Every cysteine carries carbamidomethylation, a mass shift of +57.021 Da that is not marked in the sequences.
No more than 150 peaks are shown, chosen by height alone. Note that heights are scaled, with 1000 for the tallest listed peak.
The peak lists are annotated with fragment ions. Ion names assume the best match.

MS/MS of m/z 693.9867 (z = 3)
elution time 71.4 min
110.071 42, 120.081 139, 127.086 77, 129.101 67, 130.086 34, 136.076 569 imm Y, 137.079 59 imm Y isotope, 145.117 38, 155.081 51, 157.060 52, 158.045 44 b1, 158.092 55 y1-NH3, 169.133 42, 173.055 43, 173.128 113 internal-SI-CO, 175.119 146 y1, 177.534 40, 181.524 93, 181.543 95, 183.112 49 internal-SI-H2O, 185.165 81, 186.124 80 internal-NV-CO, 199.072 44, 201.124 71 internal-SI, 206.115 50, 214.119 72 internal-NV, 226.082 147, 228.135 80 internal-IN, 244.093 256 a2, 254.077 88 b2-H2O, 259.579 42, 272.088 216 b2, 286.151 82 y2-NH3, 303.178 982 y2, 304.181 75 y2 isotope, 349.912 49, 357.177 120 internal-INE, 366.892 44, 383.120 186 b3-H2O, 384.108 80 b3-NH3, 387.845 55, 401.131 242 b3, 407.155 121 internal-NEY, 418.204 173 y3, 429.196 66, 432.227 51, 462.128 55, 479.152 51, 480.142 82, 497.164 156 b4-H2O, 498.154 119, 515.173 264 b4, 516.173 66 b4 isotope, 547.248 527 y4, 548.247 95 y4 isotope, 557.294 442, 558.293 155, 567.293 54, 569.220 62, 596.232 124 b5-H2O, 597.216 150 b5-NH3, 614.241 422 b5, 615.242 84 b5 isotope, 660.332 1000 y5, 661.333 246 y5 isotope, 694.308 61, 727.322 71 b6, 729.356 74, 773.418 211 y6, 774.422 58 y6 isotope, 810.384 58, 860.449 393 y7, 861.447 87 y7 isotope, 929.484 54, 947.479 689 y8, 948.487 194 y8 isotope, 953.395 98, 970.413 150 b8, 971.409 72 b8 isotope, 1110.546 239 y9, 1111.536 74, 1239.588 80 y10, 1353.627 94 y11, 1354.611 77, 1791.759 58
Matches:
1. [+27.9949]-ENENVINEYSSILEDQR - medium, 70%
Neutral mass: 2078.938 Da

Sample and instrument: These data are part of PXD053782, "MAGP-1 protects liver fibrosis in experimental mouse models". Sample source (organism): Mus musculus. Conditions of this sample: material: liver extracellular matrix scaffold; genotype: wild type (Mfap2+/+ littermate); treatment: carbon tetrachloride (CCl4) injection; time: 8 weeks of CCl4; extract: decellularized insoluble matrix, in-solution digest. enzyme=trypsin. The peptide ions were fragmented by HCD; the mass spectrometer was LTQ Orbitrap Elite.